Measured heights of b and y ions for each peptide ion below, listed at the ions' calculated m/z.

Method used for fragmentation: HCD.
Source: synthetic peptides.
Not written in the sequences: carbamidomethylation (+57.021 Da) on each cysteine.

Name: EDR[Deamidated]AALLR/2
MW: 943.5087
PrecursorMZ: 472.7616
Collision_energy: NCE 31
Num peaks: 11
175.119 21 y_1+
236.666 1 y_4++
245.077 5 b_2+
272.184 3 y_5++
288.203 32 y_2+
401.287 58 y_3+
402.162 3 b_3+
472.324 100 y_4+
543.361 97 y_5+
700.446 5 y_6+
815.473 1 y_7+

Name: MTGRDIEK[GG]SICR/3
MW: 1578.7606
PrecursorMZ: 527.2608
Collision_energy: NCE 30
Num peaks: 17
175.119 4 y_1+
233.095 4 b_2+
281.126 1 b_5++
335.150 8 y_2+
389.205 6 y_5++
448.234 10 y_3+
510.269 2 y_7++
523.258 3 b_8++
535.266 31 y_4+
561.245 7 b_5+
566.774 1 b_9++
645.833 5 y_9++
674.329 54 b_6+
724.867 100 y_11++
777.404 9 y_5+
803.372 11 b_7+
906.446 3 y_6+

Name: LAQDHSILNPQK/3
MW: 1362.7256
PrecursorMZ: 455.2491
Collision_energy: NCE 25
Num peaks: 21
147.113 3 y_1+
185.128 13 b_2+
283.140 1 b_5++
326.656 2 b_6++
372.224 12 y_3+
468.767 6 y_8++
486.267 7 y_4+
496.762 1 b_9++
526.280 8 y_9++
590.309 41 y_10++
599.351 9 y_5+
609.317 2 b_11++
625.828 100 y_11++
652.305 3 b_6+
712.435 3 y_6+
765.389 4 b_7+
799.467 5 y_7+
878.473 1 b_8+
936.526 1 y_8+
992.516 2 b_9+
1051.553 1 y_9+

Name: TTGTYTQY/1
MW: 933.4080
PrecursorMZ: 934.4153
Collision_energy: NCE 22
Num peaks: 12
203.103 2 b_2+
260.124 2 b_3+
310.140 30 y_2+
361.172 15 b_4+
411.187 71 y_3+
524.235 46 b_5+
574.251 37 y_4+
625.283 48 b_6+
675.298 11 y_5+
732.320 35 y_6+
753.341 100 b_7+
833.368 9 y_7+